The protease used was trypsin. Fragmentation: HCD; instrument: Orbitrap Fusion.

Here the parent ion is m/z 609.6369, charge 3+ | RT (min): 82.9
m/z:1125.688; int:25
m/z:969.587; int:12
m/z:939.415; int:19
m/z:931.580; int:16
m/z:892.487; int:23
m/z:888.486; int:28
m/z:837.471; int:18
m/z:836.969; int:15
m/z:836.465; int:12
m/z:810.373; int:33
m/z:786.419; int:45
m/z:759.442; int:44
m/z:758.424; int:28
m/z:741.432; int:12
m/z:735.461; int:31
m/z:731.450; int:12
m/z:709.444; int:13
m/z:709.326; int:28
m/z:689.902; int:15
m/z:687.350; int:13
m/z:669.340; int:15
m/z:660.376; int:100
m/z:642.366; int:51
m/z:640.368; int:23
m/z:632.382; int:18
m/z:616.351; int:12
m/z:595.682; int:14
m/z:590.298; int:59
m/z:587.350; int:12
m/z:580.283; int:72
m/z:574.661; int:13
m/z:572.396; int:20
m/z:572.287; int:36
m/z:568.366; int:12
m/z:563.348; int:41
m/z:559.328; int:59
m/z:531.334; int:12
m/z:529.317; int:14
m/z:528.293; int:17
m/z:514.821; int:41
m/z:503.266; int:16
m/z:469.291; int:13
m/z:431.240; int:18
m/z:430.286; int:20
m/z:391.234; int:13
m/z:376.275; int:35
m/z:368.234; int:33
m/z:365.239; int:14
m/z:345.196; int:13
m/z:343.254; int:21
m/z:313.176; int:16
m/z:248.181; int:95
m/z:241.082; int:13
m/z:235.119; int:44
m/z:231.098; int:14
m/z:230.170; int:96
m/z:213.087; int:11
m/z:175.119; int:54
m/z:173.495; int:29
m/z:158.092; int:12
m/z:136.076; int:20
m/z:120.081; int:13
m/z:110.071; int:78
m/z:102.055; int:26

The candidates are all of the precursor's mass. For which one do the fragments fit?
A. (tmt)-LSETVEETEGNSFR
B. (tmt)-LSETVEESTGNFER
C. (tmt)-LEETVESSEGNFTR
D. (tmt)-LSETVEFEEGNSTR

A: (tmt)-LSETVEETEGNSFR. The matched b and y ions number 11 for A, 9 for B, 3 for C and 8 for D.

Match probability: 0.99
Explained peaks: 660.376 b4, 230.170 cleaved tag, 580.283 y5, 559.328 b3, 175.119 y1, 642.366 b4-H2O, 759.442 b5, 810.373 y7, 709.326 y6, 888.486 b6, 102.055 imm. E, 343.254 b1, 430.286 b2, 939.415 y8, 632.382 a4, 120.081 imm. F, 158.092 y1-NH3, 741.432 b5-H2O, 531.334 a3, 731.450 a5
Likely also present: (tmt)-DASSPVPPPHVPPPVPPLRPR/4 at m/z 610.35, with 503.266 b3, 590.298 b4, 687.350 b5, 735.461 y6, 786.419 b6, 931.580 y8, 1125.688 y10